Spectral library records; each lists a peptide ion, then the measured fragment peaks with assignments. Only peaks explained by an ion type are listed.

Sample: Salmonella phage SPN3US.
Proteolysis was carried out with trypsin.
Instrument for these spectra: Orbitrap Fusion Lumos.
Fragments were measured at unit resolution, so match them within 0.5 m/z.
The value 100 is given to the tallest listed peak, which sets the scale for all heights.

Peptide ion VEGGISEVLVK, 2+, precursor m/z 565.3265
129.18/18 = y1-H2O, 147.20/15 = y1, 201.18/96 = a2,
228.20/5 = y2-H2O, 229.22/51 = b2, 246.27/8 = y2,
286.27/9 = b3, 315.23/4 = a4, 343.25/7 = b4,
359.27/15 = y3, 428.33/6 = a5, 458.32/12 = y4,
525.37/7 = b6-H2O, 543.37/13 = b6, 587.43/8 = y5,
654.33/4 = b7-H2O, 656.44/14 = y6-H2O, 672.43/3 = b7,
674.46/45 = y6, 675.44/5 = y6 M+1, 787.56/7 = y7,
844.53/8 = y8, 901.59/100 = y9, 902.57/13 = y9 M+1,
1012.62/6 = y10-H2O, 1030.61/25 = y10, 1031.70/3 = y10 M+1
P(correct): 0.99

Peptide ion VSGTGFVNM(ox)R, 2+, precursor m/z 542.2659
120.16/10 = imm(F), 159.12/84 = a2, 169.15/5 = b2-H2O,
175.15/12 = y1, 187.08/63 = b2, 216.23/4 = a3,
226.21/29 = b3-H2O, 317.26/7 = a4, 322.26/10 = y2,
327.29/11 = b4-H2O, 341.84/10 = y5++, 345.27/10 = b4,
374.21/5 = a5, 384.32/6 = b5-H2O, 436.25/50 = y3,
440.32/28 = y8-H2O++, 483.79/22 = y9-H2O++, 521.31/6 = a6,
531.31/8 = b6-H2O, 535.30/71 = y4, 549.32/5 = b6,
648.39/5 = b7, 682.44/35 = y5, 739.42/100 = y6,
740.53/11 = y6 M+1, 840.45/25 = y7, 879.52/10 = y8-H2O,
897.46/67 = y8, 898.53/7 = y8 M+1, 966.56/14 = y9-H2O,
984.55/59 = y9, 985.51/6 = y9 M+1
P(correct): 0.99

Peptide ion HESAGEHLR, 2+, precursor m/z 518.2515
175.18/18 = y1, 239.24/32 = a2, 249.21/17 = b2-H2O,
267.18/61 = b2, 288.29/3 = y2, 336.22/3 = b3-H2O,
354.32/6 = b3, 425.35/12 = y3, 449.78/3 = y8++,
482.32/5 = b5, 509.57/35 = precursor-H2O++, 611.36/14 = y5 or b6,
682.39/14 = y6, 683.45/2 = y6 M+1, 751.44/6 = y7-H2O,
769.48/100 = y7, 770.46/11 = y7 M+1, 861.35/2 = b8,
880.45/7 = y8-H2O, 898.44/60 = y8, 899.41/9 = y8 M+1
P(correct): 0.99